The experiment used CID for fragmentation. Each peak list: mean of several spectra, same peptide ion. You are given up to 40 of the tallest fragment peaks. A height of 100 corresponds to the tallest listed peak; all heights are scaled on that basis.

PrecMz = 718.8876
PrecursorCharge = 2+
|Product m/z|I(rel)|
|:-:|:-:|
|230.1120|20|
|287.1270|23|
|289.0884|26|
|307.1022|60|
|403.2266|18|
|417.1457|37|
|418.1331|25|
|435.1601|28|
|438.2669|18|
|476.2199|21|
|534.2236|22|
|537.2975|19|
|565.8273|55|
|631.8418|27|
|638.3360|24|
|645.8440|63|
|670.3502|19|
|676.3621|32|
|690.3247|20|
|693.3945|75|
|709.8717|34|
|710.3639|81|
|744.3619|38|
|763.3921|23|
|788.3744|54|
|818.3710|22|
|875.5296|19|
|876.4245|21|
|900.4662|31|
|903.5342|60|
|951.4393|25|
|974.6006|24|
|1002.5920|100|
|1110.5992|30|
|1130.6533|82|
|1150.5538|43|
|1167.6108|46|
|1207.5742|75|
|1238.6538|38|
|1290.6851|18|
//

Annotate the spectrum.
internal TAG = 230.1120, y(2)-H2O = 289.0884, y(2) = 307.1022, y(3)-H2O = 417.1457, y(3)-NH3 = 418.1331, y(3) = 435.1601, internal PIVQ = 438.2669, y(4) = 534.2236, b(6) = 537.2975, b(11)++ = 565.8273, b(12)++ = 645.8440, y(12)++ = 670.3502, b(7)-NH3 = 676.3621, b(7) = 693.3945, precursor-H2O++ = 709.8717, precursor-NH3++ = 710.3639, y(6) = 744.3619, a(9) = 875.5296, y(7) = 900.4662, b(9) = 903.5342, a(10) = 974.6006, b(10) = 1002.5920, y(9) = 1110.5992, b(11) = 1130.6533, y(10) = 1167.6108, y(11) = 1238.6538, b(12) = 1290.6851

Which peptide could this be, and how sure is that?
PTAGPLRPIVQC[Carbamidomethyl]Q
Confidence in the match: 99%

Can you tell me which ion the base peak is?
At m/z 1002.5920: b(10), corresponding to the first 10 residues (PTAGPLRPIV), charge 1+.

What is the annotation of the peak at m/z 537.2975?
m/z 537.2975 corresponds to b(6), i.e. the first 6 residues (PTAGPL), charge 1+.

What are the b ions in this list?
b6, b7, b9, b10, b11 and b12.

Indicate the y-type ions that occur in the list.
y2, y3, y4, y6, y7, y9, y10, y11 and y12.